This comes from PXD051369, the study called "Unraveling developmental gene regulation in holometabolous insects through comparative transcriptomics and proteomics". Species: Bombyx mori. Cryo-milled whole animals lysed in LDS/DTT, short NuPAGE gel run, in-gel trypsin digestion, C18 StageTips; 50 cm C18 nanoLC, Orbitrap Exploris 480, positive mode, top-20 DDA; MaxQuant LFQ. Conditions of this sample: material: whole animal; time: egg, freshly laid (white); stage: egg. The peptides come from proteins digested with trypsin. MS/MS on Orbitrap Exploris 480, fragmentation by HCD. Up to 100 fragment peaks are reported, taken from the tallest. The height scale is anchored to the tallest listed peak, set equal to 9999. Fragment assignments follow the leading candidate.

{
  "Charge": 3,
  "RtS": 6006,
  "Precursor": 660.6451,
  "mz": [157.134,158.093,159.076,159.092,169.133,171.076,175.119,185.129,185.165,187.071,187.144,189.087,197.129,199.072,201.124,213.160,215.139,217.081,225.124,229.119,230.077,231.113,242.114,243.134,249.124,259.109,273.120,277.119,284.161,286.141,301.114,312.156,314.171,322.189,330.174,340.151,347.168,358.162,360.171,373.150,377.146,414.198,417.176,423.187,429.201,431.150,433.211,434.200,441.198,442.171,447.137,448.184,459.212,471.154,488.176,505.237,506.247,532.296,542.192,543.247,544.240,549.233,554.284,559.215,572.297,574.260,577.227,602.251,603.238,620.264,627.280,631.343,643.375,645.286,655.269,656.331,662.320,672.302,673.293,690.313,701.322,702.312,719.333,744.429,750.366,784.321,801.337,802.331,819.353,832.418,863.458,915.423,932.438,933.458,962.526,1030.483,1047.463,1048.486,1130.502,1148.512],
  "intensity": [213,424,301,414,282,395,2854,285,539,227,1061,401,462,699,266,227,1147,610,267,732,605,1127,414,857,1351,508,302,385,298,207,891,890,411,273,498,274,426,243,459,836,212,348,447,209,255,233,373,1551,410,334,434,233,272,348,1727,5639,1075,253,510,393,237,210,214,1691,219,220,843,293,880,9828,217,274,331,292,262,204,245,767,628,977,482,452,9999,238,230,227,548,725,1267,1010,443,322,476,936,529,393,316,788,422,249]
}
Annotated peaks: y1+ = 175.12; y3+ = 347.17; y4+ = 434.20; y5+ = 505.24; y6+ = 620.26; y7+ = 719.33; y7++ = 360.17; y8+ = 832.42; y9+ = 933.46; y10+ = 1048.49; b2+ = 277.12; b5+ = 577.23; b6+ = 690.31; b7+ = 819.35; b8+ = 932.44; b9+ = 1047.46; b10+ = 1148.51; y1-NH3+ = 158.09; y2-NH3+ = 273.12; y4-NH3+ = 417.18; y6-H2O+ = 602.25; y6-NH3+ = 603.24; y7-H2O+ = 701.32; y7-NH3+ = 702.31; y10-H2O+ = 1030.48; b2-H2O+ = 259.11; b3-H2O+ = 373.15; b4-H2O+ = 488.18; b5-H2O+ = 559.22; b6-H2O+ = 672.30; b7-H2O+ = 801.34; b7-NH3+ = 802.33; b10-H2O+ = 1130.50; a2+ = 249.12; a5+ = 549.23; a6+ = 662.32; int. AL-CO = 157.13; int. AS = 159.08; int. AL = 185.13; int. IV-CO = 185.17; int. DA = 187.07; int. TI-CO = 187.14; int. DT-CO = 189.09; int. TI-H2O = 197.13; int. DT-H2O = 199.07; int. LD-CO = 201.12; int. IV = 213.16; int. TI = 215.14; int. DT = 217.08; int. LE-H2O = 225.12; int. LD = 229.12; int. ND = 230.08; int. LE = 243.13; int. VN[Deamidated]A = 286.14; int. NDA = 301.11; int. ALE = 314.17; int. ELD-H2O = 340.15; int. ELD = 358.16; int. FND = 377.15; int. NDAL = 414.20; int. DALE = 429.20; int. FNDA = 448.18; int. ELDT = 459.21
Call: EFNDALELDTIVN[Deamidated]ASGDR
Confidence in the match: 99%
Calculated monoisotopic mass: 1978.9120 Da
Error: +0.8 ppm
Intensity explained: 82%
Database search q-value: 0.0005
Taxon: Bombyx mori
Measured neutral mass: 1978.913 Da